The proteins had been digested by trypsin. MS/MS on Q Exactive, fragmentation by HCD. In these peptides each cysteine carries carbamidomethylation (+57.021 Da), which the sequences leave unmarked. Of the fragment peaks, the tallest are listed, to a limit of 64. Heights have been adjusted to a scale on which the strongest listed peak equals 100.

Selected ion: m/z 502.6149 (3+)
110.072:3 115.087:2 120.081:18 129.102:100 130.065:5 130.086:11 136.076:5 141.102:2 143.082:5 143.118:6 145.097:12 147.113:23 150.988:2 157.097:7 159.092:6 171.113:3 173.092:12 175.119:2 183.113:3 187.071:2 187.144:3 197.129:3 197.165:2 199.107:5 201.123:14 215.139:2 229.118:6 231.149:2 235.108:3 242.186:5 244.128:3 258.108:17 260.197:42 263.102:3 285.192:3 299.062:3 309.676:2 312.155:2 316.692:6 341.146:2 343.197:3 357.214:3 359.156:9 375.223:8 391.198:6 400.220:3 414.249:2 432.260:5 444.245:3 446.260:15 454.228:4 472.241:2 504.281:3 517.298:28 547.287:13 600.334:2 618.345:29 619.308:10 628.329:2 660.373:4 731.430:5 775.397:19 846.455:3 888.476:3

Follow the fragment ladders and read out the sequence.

From precursor m/z 502.6149 and charge 3+, the neutral mass comes to 1504.823 Da.

Here is the y series, read from the C-terminus and starting from water plus a proton (19.018):
y1 147.113: +128.095 = K
y2 260.197: +113.084 = L/I
y3 375.223: +115.026 = D
y4 446.260: +71.037 = A
y5 517.298: +71.038 = A
y6 618.345: +101.047 = T
y7 731.430: +113.085 = L/I
y8 846.455: +115.025 = D
Final y -> MH+: 659.38 = a gap that this step does not resolve

b ions: N-terminus first, starting mass one proton (1.007):
b 157.097: +156.090 = perhaps R, or G + V (order unknown)
b 285.192: +128.095 = K
b 432.260: +147.068 = F
b 547.287: +115.027 = D
b 660.373: +113.086 = L/I
b 775.397: +115.024 = D
b 888.476: +113.079 = L/I

What the steps support is [gap 156.090]KFDLDLTAADLK; they leave the rest open. Leu and Ile weigh the same, so both are written L.

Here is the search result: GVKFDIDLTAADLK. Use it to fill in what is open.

GV weighs 156.090, for the gap of 156.090.
Calculated mass 1504.814 Da; observed 1504.823 Da.

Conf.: 0.99
What each peak is: int. AA-CO = 115.087, imm. F = 120.081, a2 = 129.102, y1-NH3 = 130.086, int. AA = 143.082, int. TA-CO = 145.097, y1 = 147.113, b2 = 157.097, int. TA = 173.092, int. AD = 187.071, int. LT-CO = 187.144, int. LT-H2O = 197.129, int. DI-CO = 201.123, int. LT = 215.139, int. DI = 229.118, int. FD-CO = 235.108, y2-H2O = 242.186, int. TAA = 244.128, int. AAD = 258.108, y2 = 260.197, int. FD = 263.102, b3 = 285.192, y6²⁺ = 309.676, y3-H2O = 357.214, int. TAAD = 359.156, y3 = 375.223, int. KFD = 391.198, b4-H2O = 414.249, b4 = 432.260, y4 = 446.260, int. KFDI = 504.281, y5 = 517.298, b5 = 547.287, y6-H2O = 600.334, y6 = 618.345, b6 = 660.373, y7 = 731.430, b7 = 775.397, y8 = 846.455, b8 = 888.476